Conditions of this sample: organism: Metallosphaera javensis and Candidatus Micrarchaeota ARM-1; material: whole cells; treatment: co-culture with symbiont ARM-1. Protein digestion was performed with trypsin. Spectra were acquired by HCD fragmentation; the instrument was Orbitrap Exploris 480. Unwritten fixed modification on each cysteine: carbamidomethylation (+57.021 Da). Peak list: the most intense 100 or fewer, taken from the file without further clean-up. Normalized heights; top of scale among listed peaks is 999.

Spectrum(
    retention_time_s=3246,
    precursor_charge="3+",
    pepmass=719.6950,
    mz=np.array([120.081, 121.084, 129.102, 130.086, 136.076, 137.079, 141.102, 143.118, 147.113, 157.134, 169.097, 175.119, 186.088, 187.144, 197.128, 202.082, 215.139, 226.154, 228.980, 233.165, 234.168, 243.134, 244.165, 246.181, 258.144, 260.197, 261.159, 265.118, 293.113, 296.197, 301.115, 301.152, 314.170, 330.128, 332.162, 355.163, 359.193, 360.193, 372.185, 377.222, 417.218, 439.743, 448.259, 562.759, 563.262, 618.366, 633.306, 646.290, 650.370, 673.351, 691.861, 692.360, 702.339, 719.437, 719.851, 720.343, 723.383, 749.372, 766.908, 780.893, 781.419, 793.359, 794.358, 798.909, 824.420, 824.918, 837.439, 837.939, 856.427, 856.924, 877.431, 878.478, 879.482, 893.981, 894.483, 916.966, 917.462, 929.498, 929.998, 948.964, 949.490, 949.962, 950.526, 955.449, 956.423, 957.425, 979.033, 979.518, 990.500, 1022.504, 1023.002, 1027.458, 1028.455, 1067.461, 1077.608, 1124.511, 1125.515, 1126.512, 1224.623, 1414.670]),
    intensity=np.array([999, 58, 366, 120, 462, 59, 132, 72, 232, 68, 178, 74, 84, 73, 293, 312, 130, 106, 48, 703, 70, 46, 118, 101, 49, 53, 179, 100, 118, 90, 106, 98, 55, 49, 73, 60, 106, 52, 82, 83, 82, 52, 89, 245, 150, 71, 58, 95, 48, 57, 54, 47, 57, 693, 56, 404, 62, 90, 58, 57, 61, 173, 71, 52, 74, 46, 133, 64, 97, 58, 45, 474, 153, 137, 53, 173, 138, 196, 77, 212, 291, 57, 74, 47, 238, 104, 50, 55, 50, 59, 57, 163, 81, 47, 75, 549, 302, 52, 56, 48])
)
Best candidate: LFGQDVDGTM[+15.9949]KAPYGLAMVK
Match probability: 99%
Next best: none
Modified residues: oxidation on M10; Formula: C96H153N23O29S2; Monoisotopic mass: 2156.0646 Da; Backbone bonds with an ion: 14 of 19; Precursor neutral mass: 2156.063 Da
Marked peaks: 147.113 y1, 246.181 y2, 377.222 y3, 448.259 y4, 618.366 y6, 781.419 y7, 878.478 y8, 439.743 y8²⁺, 1077.608 y10, 691.861 y13²⁺, 749.372 y14²⁺, 798.909 y15²⁺, 856.427 y16²⁺, 948.964 y18²⁺, 1022.504 y19²⁺, 261.159 b2, 129.102 y1-H2O, 130.086 y1-NH3, 766.908 y15-CH4SO²⁺, 824.420 y16-CH4SO²⁺, 916.966 y18-CH4SO²⁺, 990.500 y19-CH4SO²⁺, 233.165 a2, 301.115 internal GQD, 330.128 internal DVD, 332.162 internal APY, 633.306 internal PYGLAM, 120.081 immonium F, 136.076 immonium Y, 121.084 immonium F iso1, 137.079 immonium Y iso1, 234.168 a2 iso1, 692.360 y13²⁺ iso1, 824.918 y16-CH4SO²⁺ iso1, 856.924 y16²⁺ iso1, 879.482 y8 iso1, 917.462 y18-CH4SO²⁺ iso1, 1023.002 y19²⁺ iso1